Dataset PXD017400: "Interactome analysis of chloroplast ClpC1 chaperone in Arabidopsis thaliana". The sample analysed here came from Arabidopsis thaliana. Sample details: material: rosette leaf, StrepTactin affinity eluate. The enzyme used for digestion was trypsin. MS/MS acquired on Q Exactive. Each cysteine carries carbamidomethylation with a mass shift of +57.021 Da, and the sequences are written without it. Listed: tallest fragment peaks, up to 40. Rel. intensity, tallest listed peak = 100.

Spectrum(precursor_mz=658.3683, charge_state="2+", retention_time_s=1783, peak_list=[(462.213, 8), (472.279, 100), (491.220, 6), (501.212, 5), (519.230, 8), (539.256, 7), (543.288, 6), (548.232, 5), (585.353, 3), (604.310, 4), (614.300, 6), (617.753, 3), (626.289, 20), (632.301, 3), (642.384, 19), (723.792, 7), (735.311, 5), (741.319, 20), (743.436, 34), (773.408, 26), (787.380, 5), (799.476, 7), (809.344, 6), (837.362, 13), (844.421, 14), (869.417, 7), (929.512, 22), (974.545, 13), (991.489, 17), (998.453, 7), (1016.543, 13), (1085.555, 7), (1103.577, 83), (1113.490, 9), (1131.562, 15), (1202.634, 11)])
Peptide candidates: {"IVSSWTGIPVEK": 0.99}
PTMs: none
Elemental formula: C61H98N14O18
Monoisotopic mass: 1314.7184 Da
Precursor mass error: +2.8 ppm
Intensity explained: 51%
Backbone bonds with an ion: 6 of 11
From protein: Chaperone protein ClpC1, chloroplastic (CLPC1, Q9FI56)
Residues: 579-590
Taxon: Arabidopsis thaliana
Termini: one end was not made by the enzyme
Order not shown by the fragments: I1-V2, G7-I8, P9-K12
Fragment assignments: 472.279 y4 | 642.384 y6 | 743.436 y7 | 929.512 y8 | 1016.543 y9 | 1103.577 y10 | 543.288 y10-H2O^2